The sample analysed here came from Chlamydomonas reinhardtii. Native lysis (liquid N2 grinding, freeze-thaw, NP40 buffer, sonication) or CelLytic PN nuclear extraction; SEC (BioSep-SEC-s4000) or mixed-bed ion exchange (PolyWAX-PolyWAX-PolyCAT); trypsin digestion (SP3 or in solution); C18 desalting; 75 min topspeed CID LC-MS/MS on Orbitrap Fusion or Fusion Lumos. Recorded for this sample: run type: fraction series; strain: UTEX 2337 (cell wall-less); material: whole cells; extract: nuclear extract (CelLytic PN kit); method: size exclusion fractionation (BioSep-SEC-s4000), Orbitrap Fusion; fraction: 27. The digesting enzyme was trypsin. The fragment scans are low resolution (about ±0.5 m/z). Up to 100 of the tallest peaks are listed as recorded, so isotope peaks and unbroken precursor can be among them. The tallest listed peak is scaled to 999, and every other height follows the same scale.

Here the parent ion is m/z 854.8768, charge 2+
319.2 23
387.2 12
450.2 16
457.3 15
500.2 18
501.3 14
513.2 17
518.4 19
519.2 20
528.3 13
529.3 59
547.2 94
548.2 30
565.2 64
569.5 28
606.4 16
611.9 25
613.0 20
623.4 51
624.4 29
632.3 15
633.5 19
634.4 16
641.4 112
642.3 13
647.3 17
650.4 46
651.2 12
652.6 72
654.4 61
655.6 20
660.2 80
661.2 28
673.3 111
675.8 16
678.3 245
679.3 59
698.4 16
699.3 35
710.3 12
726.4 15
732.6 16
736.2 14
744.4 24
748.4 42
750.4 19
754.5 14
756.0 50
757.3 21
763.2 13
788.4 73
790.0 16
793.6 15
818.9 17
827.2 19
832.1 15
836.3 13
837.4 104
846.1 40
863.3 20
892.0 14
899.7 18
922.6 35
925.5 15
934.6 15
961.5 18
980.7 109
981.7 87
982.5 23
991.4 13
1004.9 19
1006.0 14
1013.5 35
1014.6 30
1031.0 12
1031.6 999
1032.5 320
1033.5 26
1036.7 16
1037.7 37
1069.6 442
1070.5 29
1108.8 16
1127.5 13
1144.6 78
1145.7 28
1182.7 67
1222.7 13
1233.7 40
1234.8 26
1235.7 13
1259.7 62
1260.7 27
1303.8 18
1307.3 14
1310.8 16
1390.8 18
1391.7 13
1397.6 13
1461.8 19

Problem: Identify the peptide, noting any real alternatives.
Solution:
#1 C[Carbamidomethyl]SAMDIPADTNMNLR (very high)

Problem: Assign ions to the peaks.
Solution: 748.4 [y6+], 863.3 [y7+], 1031.6 [y9+], 1144.6 [y10+], 1259.7 [y11+], 319.2 [b3+], 565.2 [b5+], 678.3 [b6+], 1013.5 [y9-H2O+], 547.2 [b5-H2O+], 660.2 [b6-H2O+], 757.3 [b7-H2O+], 650.4 [a6+], 846.1 [p-H2O++], 661.2 [b6-H2O+ isotope], 679.3 [b6+ isotope], 1032.5 [y9+ isotope], 1145.7 [y10+ isotope], 1260.7 [y11+ isotope]

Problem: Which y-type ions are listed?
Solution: y6, y7, y9, y10 and y11.